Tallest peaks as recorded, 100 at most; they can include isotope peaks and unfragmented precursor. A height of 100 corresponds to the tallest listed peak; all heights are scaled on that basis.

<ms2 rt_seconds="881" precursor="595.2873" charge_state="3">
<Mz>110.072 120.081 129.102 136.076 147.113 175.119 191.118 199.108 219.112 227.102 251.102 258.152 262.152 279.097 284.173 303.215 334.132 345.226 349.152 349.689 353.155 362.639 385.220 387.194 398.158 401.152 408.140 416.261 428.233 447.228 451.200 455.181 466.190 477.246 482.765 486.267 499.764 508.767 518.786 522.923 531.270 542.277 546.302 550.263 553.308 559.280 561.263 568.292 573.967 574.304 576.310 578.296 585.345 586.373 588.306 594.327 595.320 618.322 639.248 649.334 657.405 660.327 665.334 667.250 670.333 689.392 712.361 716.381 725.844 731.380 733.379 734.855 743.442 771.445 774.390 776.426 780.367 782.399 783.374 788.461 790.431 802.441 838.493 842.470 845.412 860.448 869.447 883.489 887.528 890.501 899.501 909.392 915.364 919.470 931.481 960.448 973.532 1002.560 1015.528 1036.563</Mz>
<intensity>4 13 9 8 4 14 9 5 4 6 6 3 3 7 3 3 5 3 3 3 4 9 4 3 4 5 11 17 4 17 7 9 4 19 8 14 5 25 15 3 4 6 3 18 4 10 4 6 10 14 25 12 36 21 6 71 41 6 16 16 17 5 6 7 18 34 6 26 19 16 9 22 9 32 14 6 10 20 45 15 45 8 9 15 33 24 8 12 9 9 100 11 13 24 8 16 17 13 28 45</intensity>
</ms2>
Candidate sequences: {"FAPEC[Carbamidomethyl]E[Methyl]HGANAGLAVAR": "good, 85%", "FAPE[Methyl]C[Carbamidomethyl]EHGANAGLAVAR": "speculative, 5%"}
Same sequence; the site is what is uncertain.
Molecular formula: C76H118N24O24S; Theoretical neutral mass: 1782.8472 Da; Share of listed intensity explained: 30%; Cleavages seen: 12 of 16; Source protein: Cytochrome c peroxidase, mitochondrial (PPAR00522_LOCUS15961, A0A7S0V7B4); Precursor neutral mass: 1782.840 Da
Fragment matches, taking the likeliest candidate:
immonium H	110.072
immonium F	120.081
y1	175.119
a2	191.118
b2	219.112
y3	345.226
y4	416.261
y11++	518.786
y6	586.373
y7	657.405
int(PEC[Carbamidomethyl]E[Methyl]H)	667.250
y13++	670.333
y14-H2O++	725.844
y14++	734.855
y8	771.445
y15++	783.374
y9	842.470
y10	899.501
y11	1036.563

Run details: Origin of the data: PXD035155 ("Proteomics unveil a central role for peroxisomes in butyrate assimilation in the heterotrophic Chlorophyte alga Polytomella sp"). organism=Polytomella sp. SAG 198.80. Recorded for this sample: strain: SAG 198.80; material: cells; medium: HAP medium with acetate (1 gC/L); time: exponential growth phase. The proteins underwent trypsin digestion. These spectra were measured on Q Exactive HF.